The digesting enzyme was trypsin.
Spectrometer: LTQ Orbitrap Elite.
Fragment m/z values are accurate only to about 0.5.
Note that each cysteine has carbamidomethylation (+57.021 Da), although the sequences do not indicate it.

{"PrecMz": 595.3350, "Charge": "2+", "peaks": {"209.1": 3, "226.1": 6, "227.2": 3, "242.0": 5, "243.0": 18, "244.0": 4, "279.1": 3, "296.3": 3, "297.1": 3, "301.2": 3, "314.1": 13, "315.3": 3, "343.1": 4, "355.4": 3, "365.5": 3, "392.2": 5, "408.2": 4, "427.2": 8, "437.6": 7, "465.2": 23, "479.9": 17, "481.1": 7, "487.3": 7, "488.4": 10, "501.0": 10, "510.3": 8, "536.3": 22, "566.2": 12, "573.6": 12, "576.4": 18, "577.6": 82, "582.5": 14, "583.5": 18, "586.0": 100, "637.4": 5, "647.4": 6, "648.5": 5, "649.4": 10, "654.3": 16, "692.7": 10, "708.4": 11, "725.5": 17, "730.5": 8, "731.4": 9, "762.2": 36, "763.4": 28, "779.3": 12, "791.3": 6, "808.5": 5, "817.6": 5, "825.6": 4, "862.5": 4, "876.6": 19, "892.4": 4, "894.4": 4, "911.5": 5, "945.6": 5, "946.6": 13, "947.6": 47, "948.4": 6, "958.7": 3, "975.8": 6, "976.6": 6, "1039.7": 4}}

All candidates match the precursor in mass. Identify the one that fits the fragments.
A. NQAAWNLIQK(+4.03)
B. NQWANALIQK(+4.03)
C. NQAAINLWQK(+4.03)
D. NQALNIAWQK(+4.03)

The peptide is NQALNIAWQK(+4.03) (D).

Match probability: 99%
Labelled peaks: b2-NH3 (226.1); b2 (243.0); y2 (279.1); b3-H2O (296.3); b3-NH3 (297.1); b3 (314.1); b4 (427.2); y3 (465.2); y4 (536.3); parent-H2O++ (586.0); b6-NH3 (637.4); y5 (649.4); b6 (654.3); b7-NH3 (708.4); b7 (725.5); y6 (763.4); y7 (876.6); b8-NH3 (894.4); b8 (911.5); y8 (947.6); y8 isotope (948.4)